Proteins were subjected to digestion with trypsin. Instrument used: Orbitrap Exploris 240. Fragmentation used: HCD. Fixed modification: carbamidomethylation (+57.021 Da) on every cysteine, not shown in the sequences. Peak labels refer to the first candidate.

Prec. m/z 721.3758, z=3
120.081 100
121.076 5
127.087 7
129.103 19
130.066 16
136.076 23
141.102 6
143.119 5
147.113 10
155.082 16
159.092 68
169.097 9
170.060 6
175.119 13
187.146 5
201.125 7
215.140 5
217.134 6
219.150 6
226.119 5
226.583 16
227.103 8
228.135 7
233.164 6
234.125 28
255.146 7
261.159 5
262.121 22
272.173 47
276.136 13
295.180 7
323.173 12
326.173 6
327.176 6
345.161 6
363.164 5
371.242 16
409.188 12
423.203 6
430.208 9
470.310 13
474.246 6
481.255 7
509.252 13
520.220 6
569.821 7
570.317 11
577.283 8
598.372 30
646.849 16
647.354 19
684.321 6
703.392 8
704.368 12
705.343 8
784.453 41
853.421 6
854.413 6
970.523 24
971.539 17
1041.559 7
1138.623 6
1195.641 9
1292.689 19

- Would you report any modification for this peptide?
  No modification to report.

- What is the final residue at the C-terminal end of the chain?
  Arginine (R).

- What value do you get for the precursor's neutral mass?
  First m/z − 1.00728, then × 3: 2161.106 Da.

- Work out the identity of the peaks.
  y1 = 175.119; y2 = 272.173; y3 = 371.242; y4 = 470.310; y5 = 598.372; y6 = 784.453; y7 = 970.523; y8 = 1041.559; y9 = 1138.623; y9^2+ = 569.821; y10 = 1195.641; y11 = 1292.689; y11^2+ = 646.849; b2 = 262.121; b3 = 409.188; b5 = 684.321; y2-17 = 255.146; b4-17 = 520.220; a2 = 234.125; int PG-28 = 127.087; int PA-28 = 141.102; int PG = 155.082; int PA = 169.097; int GPA = 226.119; int QV = 228.135; int FQ = 276.136; int PGPA = 323.173; int FFQ = 423.203; int PGPAW = 509.252; Imm-F = 120.081; Imm-W = 159.092; y11^2+ isotope = 647.354

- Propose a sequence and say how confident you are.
  NFFQFSVPGPAWWQVVPR
Match confidence: very strong, 99%